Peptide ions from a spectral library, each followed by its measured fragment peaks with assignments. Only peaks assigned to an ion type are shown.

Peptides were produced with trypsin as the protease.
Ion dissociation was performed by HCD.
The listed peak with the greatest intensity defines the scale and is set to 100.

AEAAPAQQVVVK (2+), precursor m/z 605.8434
mz = 147.1121, rel_int = 12, annotation = y1 | mz = 173.0920, rel_int = 38, annotation = a2 | mz = 201.0867, rel_int = 87, annotation = b2 | mz = 246.1811, rel_int = 4, annotation = y2 | mz = 254.1135, rel_int = 3, annotation = b3-H2O | mz = 272.1237, rel_int = 93, annotation = b3
mz = 297.1562, rel_int = 14, annotation = internal PAQ | mz = 425.2139, rel_int = 14, annotation = internal PAQQ | mz = 434.7649, rel_int = 50, annotation = y8^2 | mz = 470.2908, rel_int = 4, annotation = y9^2 | mz = 524.2831, rel_int = 35, annotation = internal PAQQV | mz = 623.3522, rel_int = 29, annotation = internal PAQQVV
mz = 700.4316, rel_int = 7, annotation = y6 | mz = 771.4749, rel_int = 16, annotation = y7 | mz = 868.5204, rel_int = 100, annotation = y8 | mz = 1010.6007, rel_int = 11, annotation = y10
Conf.: confident

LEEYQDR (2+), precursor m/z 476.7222
mz = 158.0918, rel_int = 2, annotation = y1-NH3 | mz = 175.1186, rel_int = 28, annotation = y1 | mz = 215.1385, rel_int = 60, annotation = a2 | mz = 243.1332, rel_int = 27, annotation = b2 | mz = 259.0912, rel_int = 1, annotation = internal EE | mz = 273.1190, rel_int = 2, annotation = y2-NH3
mz = 290.1456, rel_int = 8, annotation = y2 | mz = 292.1299, rel_int = 2, annotation = internal YQ | mz = 372.1732, rel_int = 2, annotation = b3 | mz = 401.1756, rel_int = 9, annotation = y3-NH3 | mz = 418.2027, rel_int = 13, annotation = y3 | mz = 564.2410, rel_int = 2, annotation = y4-NH3
mz = 581.2667, rel_int = 39, annotation = y4 | mz = 692.2963, rel_int = 15, annotation = y5-H2O | mz = 710.3091, rel_int = 100, annotation = y5 | mz = 821.3455, rel_int = 10, annotation = y6-H2O | mz = 839.3524, rel_int = 51, annotation = y6
Conf.: confident

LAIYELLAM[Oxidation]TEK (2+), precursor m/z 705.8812
mz = 147.1127, rel_int = 100, annotation = y1 | mz = 157.1337, rel_int = 35, annotation = a2 | mz = 185.1283, rel_int = 56, annotation = b2 | mz = 298.2116, rel_int = 19, annotation = b3 | mz = 377.2015, rel_int = 9, annotation = y3 | mz = 406.1970, rel_int = 18, annotation = internal IYE
mz = 460.2414, rel_int = 10, annotation = y4-CH4SO | mz = 477.2306, rel_int = 6, annotation = internal AIYE | mz = 524.2379, rel_int = 23, annotation = y4 | mz = 531.2778, rel_int = 8, annotation = y5-CH4SO | mz = 590.3184, rel_int = 7, annotation = b5 | mz = 595.2768, rel_int = 29, annotation = y5
mz = 644.3592, rel_int = 8, annotation = y6-CH4SO | mz = 708.3591, rel_int = 27, annotation = y6 | mz = 757.4419, rel_int = 19, annotation = y7-CH4SO | mz = 821.4360, rel_int = 20, annotation = y7 | mz = 886.4849, rel_int = 10, annotation = y8-CH4SO | mz = 950.4839, rel_int = 39, annotation = y8
mz = 1113.5419, rel_int = 38, annotation = y9
Conf.: confident